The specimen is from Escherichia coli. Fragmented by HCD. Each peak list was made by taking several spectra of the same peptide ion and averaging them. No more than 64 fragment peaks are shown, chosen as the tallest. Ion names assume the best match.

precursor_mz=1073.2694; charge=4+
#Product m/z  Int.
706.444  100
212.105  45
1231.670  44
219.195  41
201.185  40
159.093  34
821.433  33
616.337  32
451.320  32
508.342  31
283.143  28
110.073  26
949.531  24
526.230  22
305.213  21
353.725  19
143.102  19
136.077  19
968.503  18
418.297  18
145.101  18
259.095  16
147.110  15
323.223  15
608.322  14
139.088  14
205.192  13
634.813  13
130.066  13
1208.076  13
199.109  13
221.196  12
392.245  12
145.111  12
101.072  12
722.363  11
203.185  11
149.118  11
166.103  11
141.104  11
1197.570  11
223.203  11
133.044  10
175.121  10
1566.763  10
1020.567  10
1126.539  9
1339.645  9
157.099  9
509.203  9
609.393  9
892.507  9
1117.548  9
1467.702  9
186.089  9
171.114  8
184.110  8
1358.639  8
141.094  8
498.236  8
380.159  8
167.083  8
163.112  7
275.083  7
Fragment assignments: Q immonium (101.072) | H immonium (110.073) | C(cam) immonium (133.044) | Y immonium (136.077) | int(GV) (157.099) | W immonium (159.093) | int(PT-CO) (171.114) | int(PN-CO) (184.110) | int(NA) (186.089) | int(PT) (199.109) | int(PN) (212.105) | int(NC[Carbamidomethyl]) (275.083) | int(APN) (283.143) | whole tag (305.213) | y4(2+) (353.725) | b1 (392.245) | y1 (451.320) | y2 (508.342) | int(PNAGGE) (526.230) | b3 (608.322) | y3 (609.393) | y10(2+) (616.337) | y4 (706.444) | b5 (722.363) | b6 (821.433) | y6 (892.507) | y7 (949.531) | b7 (968.503) | y8 (1020.567) | b18(2+) (1126.539) | b9 (1197.570) | b19(2+) (1208.076) | y10 (1231.670) | b11 (1339.645) | b12 (1467.702) | b13 (1566.763)
Leading candidate: [iTRAQ8plex]-SSEGGVFNN[Deamidated]AAQVWNHTFYWNC[Carbamidomethyl]LAPNAGGEPTGK[iTRAQ8plex]
Estimated confidence: possible
Next best: [iTRAQ8plex]-SSEGGVFN[Deamidated]NAAQVWNHTFYWNC[Carbamidomethyl]LAPNAGGEPTGK[iTRAQ8plex], possible